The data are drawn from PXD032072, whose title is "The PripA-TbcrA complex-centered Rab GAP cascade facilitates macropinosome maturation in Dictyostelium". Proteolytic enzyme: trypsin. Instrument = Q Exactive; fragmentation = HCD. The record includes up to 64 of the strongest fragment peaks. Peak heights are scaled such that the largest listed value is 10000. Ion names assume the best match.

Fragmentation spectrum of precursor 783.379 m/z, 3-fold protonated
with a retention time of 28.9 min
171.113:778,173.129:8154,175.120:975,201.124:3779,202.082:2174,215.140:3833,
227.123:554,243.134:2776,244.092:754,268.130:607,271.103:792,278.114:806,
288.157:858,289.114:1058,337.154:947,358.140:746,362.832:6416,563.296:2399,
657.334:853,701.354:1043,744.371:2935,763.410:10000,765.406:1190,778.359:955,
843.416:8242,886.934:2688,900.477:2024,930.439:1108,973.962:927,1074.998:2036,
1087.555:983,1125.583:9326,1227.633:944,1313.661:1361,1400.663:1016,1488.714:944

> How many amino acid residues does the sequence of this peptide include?
The peptide is 23 residues long.

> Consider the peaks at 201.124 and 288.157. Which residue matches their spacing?
It works out to 87.033, which fits serine (S) (residue mass 87.032).

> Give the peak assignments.
- y1 +R, 175.120
- y7, 763.410
- y8 +H, 900.477
- y10 +PQ, 1125.583
- y10²⁺, 563.296
- y12 +ST, 1313.661
- y12²⁺, 657.334
- y14²⁺ +SS, 744.371
- y16²⁺ +PT, 843.416
- y17²⁺ +S, 886.934
- y18²⁺ +S, 930.439
- y19²⁺ +S, 973.962
- b2 +SI, 201.124
- b3 +S, 288.157
- a2, 173.129
- internal SN, 202.082
- internal SNS-H2O, 271.103
- internal SNS, 289.114

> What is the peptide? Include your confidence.
  SISNSSSPTSSSTPQHPFSTGVR - 0.99

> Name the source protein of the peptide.
UBA domain-containing protein (DDB_G0268764, Q55ET1), residues 835 to 857.